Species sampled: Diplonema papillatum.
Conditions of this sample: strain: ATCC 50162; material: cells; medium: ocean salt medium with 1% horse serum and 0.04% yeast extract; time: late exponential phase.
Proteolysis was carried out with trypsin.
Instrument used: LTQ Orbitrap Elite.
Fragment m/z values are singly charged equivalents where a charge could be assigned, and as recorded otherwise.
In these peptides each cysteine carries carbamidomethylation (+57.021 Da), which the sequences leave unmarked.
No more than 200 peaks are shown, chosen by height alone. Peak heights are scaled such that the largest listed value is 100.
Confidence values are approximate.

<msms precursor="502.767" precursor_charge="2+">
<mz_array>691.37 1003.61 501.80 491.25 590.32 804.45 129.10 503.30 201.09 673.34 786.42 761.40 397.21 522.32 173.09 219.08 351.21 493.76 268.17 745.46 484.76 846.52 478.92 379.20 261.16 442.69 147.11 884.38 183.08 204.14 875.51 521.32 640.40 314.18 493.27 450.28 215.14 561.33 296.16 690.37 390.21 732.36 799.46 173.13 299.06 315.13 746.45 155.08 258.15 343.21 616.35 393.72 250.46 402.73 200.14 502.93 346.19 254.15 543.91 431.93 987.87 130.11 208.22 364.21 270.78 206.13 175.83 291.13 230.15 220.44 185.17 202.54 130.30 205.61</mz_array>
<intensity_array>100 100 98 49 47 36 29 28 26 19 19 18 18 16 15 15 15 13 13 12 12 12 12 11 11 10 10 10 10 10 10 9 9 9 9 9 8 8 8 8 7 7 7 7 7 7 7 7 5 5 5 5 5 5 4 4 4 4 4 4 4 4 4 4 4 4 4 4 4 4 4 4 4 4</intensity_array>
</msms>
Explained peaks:
691.37: y7
491.25: y5
590.32: y6
804.45: y8
129.10: y1-H2O
201.09: b2
397.21: b4-H2O
173.09: a2
493.76: p-H2O++
261.16: y3
147.11: y1
183.08: b2-H2O
204.14: y2
314.18: b3
215.14: internal IT
296.16: b3-H2O
390.21: y4
393.72: y8-H2O++
402.73: y8++
346.19: y7++
130.11: y1-H2O isotope
Sequences that fit:
- EAITVTEGGK: firm, 99%
Monoisotopic mass: 1003.5186 Da; Bond coverage: 8 of 9; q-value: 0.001; Measured neutral mass: 1003.519 Da